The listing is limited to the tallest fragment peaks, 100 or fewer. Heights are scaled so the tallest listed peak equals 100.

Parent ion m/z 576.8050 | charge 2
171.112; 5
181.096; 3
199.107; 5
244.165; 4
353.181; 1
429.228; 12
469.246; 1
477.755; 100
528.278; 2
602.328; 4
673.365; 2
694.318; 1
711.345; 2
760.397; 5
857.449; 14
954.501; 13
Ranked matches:
1. PTPPSAPFNPK: secure
PTMs: none; Calculated mass: 1151.5975 Da; Precursor error: -1.8 ppm; Measured neutral mass: 1151.595 Da
Ion assignments:
171.112: a_2
181.096: b_2-H2O
199.107: b_2
244.165: y_2
353.181: int(PPSA)
429.228: y_8++
469.246: y_9-NH3++
477.755: y_9++
528.278: y_10++
602.328: y_5
673.365: y_6
760.397: y_7
857.449: y_8
954.501: y_9

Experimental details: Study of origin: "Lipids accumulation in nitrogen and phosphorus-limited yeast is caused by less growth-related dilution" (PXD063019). Species listed for the study: Yarrowia lipolytica and Rhodotorula toruloides. Protein digestion was performed with trypsin. The fragments were produced by HCD.